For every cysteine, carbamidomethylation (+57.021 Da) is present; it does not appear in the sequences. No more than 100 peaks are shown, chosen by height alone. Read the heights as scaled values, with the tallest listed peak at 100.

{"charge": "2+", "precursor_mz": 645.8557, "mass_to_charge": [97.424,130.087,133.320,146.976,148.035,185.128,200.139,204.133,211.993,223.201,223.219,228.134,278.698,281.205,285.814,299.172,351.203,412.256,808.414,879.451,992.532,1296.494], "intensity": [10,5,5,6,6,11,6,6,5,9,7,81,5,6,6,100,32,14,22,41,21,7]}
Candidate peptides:
- [+43.0058]-AIALAESLQFGK	90%
Modified residues: carbamylation on the N-terminus
Intensity explained: 83%
Backbone bonds with an ion: 6 of 11
Species: Nitrososphaera viennensis
Residues whose order the peaks leave open: A1-I2, E6-Q9, G11-K12
Annotated peaks: 130.087 is y1-NH3; 185.128 is int(IA); 200.139 is a2; 204.133 is y2; 228.134 is b2; 299.172 is b3; 351.203 is y3; 412.256 is b4; 808.414 is y7; 879.451 is y8; 992.532 is y9

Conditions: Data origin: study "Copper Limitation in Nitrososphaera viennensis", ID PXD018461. Sample: Nitrososphaera viennensis EN76. Recorded for this sample: strain: EN76; material: cells; treatment: copper limitation (TETA chelator); time: 13 days; extract: TRIzol protein extract. The protein sample was treated with trypsin for digestion. The instrument was Q Exactive Plus. These are deconvoluted peaks, so an ion of higher charge, the precursor included, can appear at its 1+ m/z.